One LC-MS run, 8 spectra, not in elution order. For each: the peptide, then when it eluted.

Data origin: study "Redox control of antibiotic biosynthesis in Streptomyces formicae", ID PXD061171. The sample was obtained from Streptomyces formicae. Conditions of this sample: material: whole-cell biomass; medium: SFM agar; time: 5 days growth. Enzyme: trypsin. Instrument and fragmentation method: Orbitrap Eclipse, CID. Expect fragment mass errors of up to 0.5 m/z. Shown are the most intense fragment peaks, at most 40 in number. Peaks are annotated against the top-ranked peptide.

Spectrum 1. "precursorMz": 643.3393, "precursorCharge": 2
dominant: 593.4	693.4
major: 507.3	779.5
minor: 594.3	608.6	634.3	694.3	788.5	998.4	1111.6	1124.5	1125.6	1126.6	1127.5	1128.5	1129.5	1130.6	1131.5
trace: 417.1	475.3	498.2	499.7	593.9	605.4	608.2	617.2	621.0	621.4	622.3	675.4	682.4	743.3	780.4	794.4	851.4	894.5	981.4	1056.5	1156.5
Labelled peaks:
593.4: y5+
779.5: y7+ +AD
894.5: y8+ +D
507.3: b2+ +(tmtpro)-SD
693.4: b4+ +AD
794.4: b5+ +T
851.4: b6+ +G
998.4: b7+ +F
1111.6: b8+ +L
475.3: y4-NH3+
675.4: b4-H2O+
634.3: parent-H2O++
694.3: b4+ isotope
780.4: y7+ isotope
Top candidate: (tmtpro)-SDADTGFLR
Confidence: 99%
Other candidates: none
RT (min): 58.3

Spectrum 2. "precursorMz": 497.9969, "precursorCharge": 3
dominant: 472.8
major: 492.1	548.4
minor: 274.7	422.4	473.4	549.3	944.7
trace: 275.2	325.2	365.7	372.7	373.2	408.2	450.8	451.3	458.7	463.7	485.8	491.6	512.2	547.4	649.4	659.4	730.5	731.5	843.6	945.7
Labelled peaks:
451.3: y1+ +K(tmtpro)
548.4: y2+ +P
274.7: y2++
649.4: y3+ +T
325.2: y3++
730.5: b5+
365.7: b5++
843.6: b6+ +L
422.4: b6++
944.7: b7+ +T
472.8: b7++
492.1: parent-H2O+++
549.3: y2+ isotope
731.5: b5+ isotope
945.7: b7+ isotope
Top candidate: (tmtpro)-ALGIALTPK(tmtpro)
Confidence: 99%
Other candidates: none
RT (min): 77.3

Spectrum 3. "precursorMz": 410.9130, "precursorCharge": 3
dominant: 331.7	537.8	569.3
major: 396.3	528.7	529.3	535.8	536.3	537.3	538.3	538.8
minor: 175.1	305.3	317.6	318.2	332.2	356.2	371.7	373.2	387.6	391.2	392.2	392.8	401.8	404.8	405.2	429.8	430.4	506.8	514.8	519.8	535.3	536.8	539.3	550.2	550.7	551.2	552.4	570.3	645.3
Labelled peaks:
175.1: y1+ +R
373.2: y3+ +PT
569.3: y5+ +PV
392.2: b1+ +(tmtpro)-S
331.7: b3++ +NR
429.8: b5++ +PV
528.7: b7++ +PT
356.2: y3-NH3+
645.3: b3-NH3+
519.8: b7-H2O++
405.2: parent-H2O+++
570.3: y5+ isotope
Top candidate: (tmtpro)-SNRPVPTR
Confidence: 95%
Other candidates: none
RT (min): 28.4

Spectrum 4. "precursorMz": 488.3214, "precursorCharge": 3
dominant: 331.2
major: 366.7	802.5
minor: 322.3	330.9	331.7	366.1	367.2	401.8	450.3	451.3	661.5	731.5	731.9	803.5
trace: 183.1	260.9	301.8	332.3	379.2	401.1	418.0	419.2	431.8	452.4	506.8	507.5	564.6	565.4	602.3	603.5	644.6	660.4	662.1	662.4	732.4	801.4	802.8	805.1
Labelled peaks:
451.3: y1+ +K(tmtpro)
661.5: y3+ +PL
331.2: y3++
731.5: b4+
366.1: b4++
802.5: b5+ +A
401.8: b5++
450.3: b6++ +P
452.4: y1+ isotope
Top candidate: (tmtpro)-LALEAPLK(tmtpro)
Confidence: 99%
Other candidates: none
RT (min): 80.3

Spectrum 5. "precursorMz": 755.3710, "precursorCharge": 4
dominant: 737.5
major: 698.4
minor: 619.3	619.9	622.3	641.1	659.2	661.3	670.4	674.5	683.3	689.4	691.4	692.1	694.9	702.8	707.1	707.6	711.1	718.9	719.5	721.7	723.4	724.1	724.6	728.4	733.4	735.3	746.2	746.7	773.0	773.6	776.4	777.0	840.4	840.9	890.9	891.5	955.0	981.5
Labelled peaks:
718.9: y10++
776.4: y11++ +D
840.4: y12++ +Q
890.9: y13++ +T
622.3: b3+ +(tmtpro)-STE
981.5: b6+ +ETE
733.4: b4-H2O+
723.4: y16+++ or a4+
Top candidate: (tmtpro)-STEETEEQTQDAQGSEDLK(tmtpro)ER
Confidence: 99%
Other candidates: none
RT (min): 45.9

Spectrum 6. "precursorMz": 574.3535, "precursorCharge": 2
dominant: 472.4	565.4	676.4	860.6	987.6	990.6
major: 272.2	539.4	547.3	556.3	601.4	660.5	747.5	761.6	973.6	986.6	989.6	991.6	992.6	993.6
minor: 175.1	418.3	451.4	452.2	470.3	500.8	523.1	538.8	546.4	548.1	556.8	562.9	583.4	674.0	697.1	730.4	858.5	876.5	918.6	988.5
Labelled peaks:
175.1: y1+ +R
472.4: y4+ +ALI
601.4: y5+ +E
730.4: y6+ +E
418.3: b1+ +(tmtpro)-L
547.3: b2+ +E
676.4: b3+ +E
747.5: b4+ +A
860.6: b5+ +L
973.6: b6+ +I
583.4: y5-H2O+
565.4: parent-H2O++
Top candidate: (tmtpro)-LEEALIR
Confidence: 99%
Other candidates: none
RT (min): 72.0

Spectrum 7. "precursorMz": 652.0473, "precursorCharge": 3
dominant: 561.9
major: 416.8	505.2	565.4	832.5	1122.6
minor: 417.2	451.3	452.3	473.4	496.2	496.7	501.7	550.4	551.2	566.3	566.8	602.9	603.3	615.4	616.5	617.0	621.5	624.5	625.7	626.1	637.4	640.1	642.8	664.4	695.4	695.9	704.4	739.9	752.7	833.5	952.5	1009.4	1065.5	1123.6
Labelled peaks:
451.3: y1+ +K(tmtpro)
565.4: y2+ +N
664.4: y3+ +V
832.5: y5+ +PA
416.8: y5++
473.4: y6++ +I
617.0: y9++ +SSL
1009.4: b7+
505.2: b7++
1122.6: b8+ +I
561.9: b8++
695.4: b11++ +PAV
752.7: b12++ +N
704.4: b4-H2O+
496.2: b7-H2O++
566.3: y2+ isotope
833.5: y5+ isotope
1123.6: b8+ isotope
Top candidate: (tmtpro)-VC(cam)ASSSLIPAVNK(tmtpro)
Confidence: 99%
Other candidates: none
RT (min): 73.5

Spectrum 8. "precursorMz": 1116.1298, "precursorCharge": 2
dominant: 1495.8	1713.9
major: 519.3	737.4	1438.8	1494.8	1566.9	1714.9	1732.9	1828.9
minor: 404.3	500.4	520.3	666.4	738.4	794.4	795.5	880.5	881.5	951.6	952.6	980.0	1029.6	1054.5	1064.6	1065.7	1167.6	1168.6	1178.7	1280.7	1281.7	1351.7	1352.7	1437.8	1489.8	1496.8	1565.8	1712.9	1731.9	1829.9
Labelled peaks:
500.4: y4+
880.5: y7+ +HQD
951.6: y8+ +A
1064.6: y9+ +L
1437.8: y12+ +PYL
1494.8: y13+ +G
1565.8: y14+ +A
1712.9: y15+ +F
404.3: b1+ +(tmtpro)-V
519.3: b2+ +D
666.4: b3+ +F
737.4: b4+ +A
794.4: b5+ +G
1054.5: b7+ +PY
1167.6: b8+ +L
1280.7: b9+ +L
1351.7: b10+ +A
1731.9: b13+ +HQD
1713.9: b13-H2O+
520.3: b2+ isotope
738.4: b4+ isotope
795.5: b5+ isotope
Top candidate: (tmtpro)-VDFAGPYLLAHQDLLVR
Confidence: 99%
Other candidates: none
RT (min): 93.1